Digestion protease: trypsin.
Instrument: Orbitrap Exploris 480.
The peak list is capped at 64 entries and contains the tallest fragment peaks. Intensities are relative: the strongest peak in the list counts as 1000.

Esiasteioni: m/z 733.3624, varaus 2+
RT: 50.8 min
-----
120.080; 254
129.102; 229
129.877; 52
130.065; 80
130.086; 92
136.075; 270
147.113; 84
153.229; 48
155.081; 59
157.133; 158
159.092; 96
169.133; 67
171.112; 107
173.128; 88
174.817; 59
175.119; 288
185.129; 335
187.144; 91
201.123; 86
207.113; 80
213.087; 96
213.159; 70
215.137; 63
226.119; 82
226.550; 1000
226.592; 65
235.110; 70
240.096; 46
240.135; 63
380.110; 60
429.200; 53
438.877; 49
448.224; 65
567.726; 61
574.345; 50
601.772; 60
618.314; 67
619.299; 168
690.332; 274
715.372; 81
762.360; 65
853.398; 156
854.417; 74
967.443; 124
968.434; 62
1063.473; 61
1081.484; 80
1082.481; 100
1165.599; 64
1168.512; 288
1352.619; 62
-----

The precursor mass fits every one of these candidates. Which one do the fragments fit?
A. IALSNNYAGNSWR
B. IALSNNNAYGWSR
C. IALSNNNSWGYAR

The answer is A. Matched fragment ions of the b and y series: 10 for A, 8 for B and 7 for C.

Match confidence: almost certain, 99%
Ions assigned:
| m/z | ion |
|---|---|
| 175.119 | y1 |
| 448.224 | y3 |
| 619.299 | y5 |
| 690.332 | y6 |
| 853.398 | y7 |
| 967.443 | y8 |
| 1081.484 | y9 |
| 1168.512 | y10 |
| 1352.619 | y12 |
| 185.129 | b2 |
| 1063.473 | y9-H2O |
| 157.133 | a2 |
| 136.075 | Y immonium |
| 159.092 | W immonium |
| 1082.481 | y9 13C |